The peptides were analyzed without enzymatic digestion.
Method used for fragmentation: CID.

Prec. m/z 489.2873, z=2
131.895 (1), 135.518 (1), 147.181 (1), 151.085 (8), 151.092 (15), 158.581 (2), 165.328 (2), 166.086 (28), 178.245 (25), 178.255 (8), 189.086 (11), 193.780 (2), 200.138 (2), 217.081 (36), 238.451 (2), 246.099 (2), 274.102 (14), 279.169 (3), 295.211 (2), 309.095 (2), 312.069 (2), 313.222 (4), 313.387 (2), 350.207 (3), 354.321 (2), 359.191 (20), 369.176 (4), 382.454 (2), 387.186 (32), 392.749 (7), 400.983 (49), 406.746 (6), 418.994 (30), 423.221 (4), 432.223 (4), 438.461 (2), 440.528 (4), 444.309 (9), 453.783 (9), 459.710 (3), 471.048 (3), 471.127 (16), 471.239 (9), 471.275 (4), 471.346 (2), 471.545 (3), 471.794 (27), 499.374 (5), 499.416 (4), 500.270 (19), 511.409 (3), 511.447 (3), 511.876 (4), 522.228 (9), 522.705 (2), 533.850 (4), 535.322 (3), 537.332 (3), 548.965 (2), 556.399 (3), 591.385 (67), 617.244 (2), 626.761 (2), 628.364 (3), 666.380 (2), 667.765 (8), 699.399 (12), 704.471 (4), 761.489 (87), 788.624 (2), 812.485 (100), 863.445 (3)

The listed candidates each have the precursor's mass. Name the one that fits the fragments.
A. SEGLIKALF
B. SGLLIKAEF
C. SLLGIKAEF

A = SEGLIKALF. For the b and y ions, the match counts are 14 for A, 3 for B and 3 for C.

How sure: 99%
Assignments: [(166.086, "y(1)"), (279.169, "y(2)"), (350.207, "y(3)"), (591.385, "y(5)"), (704.471, "y(6)"), (761.489, "y(7)"), (217.081, "b(2)"), (274.102, "b(3)"), (387.186, "b(4)"), (500.270, "b(5)"), (628.364, "b(6)"), (699.399, "b(7)"), (812.485, "b(8)"), (406.746, "b(8)++"), (369.176, "b(4)-H2O"), (189.086, "a(2)"), (359.191, "a(4)"), (200.138, "int KA"), (313.222, "int IKA")]